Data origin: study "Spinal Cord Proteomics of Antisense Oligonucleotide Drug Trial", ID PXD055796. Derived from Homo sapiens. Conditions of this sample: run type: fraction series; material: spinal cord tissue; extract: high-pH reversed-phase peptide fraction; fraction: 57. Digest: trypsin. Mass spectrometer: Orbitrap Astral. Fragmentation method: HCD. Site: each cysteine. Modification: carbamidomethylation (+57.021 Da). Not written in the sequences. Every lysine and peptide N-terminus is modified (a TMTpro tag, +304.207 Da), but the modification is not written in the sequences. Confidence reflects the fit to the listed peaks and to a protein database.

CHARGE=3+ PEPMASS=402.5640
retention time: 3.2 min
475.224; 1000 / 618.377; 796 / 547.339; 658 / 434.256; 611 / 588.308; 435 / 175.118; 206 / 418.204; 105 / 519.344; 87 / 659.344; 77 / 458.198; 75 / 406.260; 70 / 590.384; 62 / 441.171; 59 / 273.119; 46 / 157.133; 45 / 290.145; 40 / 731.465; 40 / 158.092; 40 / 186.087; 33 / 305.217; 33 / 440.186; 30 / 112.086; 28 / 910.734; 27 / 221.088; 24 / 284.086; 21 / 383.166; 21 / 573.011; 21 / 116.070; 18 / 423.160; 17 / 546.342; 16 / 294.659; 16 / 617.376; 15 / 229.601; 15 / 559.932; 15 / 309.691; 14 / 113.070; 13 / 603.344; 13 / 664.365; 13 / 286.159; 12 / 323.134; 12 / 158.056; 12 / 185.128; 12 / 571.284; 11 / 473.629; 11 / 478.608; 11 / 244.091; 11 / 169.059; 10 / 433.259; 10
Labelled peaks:
- y1, 175.118
- y2, 290.145
- y3, 418.204
- y4, 475.224
- y5, 588.308
- y5^2+, 294.659
- y6, 659.344
- b1, 434.256
- b2, 547.339
- b3, 618.377
- b4, 731.465
- y1-NH3, 158.092
- y2-NH3, 273.119
- y4-NH3, 458.198
- y4-NH3^2+, 229.601
- y5-NH3, 571.284
- a1, 406.260
- a2, 519.344
- a3, 590.384
- p^2+, 603.344
- int. LA-CO, 157.133
- int. LA, 185.128
- int. GQ, 186.087
- int. QD, 244.091
- immonium R-NH3, 112.086
Potential peptides:
1. ELALGQDR (confidence 99%)
Modified residues: only the fixed ones
Formula: C45[13C]7H89N13[15N]2O17
Monoisotopic mass: 1204.6736 Da
Intensity explained: 91%
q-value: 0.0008
Measured neutral mass: 1204.670 Da